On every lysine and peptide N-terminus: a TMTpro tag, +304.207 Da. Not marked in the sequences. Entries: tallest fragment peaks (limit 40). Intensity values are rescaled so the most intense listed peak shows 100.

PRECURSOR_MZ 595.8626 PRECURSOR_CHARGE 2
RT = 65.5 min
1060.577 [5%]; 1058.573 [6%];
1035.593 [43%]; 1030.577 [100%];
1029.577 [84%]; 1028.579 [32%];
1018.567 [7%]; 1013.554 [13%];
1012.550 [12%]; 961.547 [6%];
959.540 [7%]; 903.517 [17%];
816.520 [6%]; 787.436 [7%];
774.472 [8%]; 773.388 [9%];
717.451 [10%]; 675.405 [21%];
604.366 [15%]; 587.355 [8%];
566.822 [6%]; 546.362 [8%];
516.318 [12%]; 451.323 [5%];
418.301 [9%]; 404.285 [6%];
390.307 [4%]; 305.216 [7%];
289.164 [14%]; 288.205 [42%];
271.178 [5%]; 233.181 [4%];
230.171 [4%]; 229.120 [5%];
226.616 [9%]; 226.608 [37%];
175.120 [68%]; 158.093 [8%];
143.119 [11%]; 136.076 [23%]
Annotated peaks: 175.120 is y1; 604.366 is b3; 717.451 is b4; 587.355 is y5; 158.093 is y1-NH3; 787.436 is y7; 305.216 is cleaved tag; 816.520 is b5; 404.285 is b1
Suggested sequence: VAEIVAER, 0.90
Modified residues: only the fixed ones
Formula: C46[13C]7H92N12[15N]2O16
Mass error: +9.7 ppm
Explained intensity: 19%
Cleavages seen: 5 of 7
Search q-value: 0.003
Source protein: GTPase IMAP family member 1 (Gimap1, P70224)
Protein's organism: Mus musculus
Likely also present: LQEVEIR/2 at m/z 595.86, with 288.205 is y2; 516.318 is y4; 546.362 is b2; 675.405 is b3; 774.472 is b4; 903.517 is b5

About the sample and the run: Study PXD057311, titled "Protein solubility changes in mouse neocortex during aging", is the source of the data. organism=Mus musculus. The proteins underwent trypsin digestion. Fragmentation: HCD; instrument: Orbitrap Exploris 480.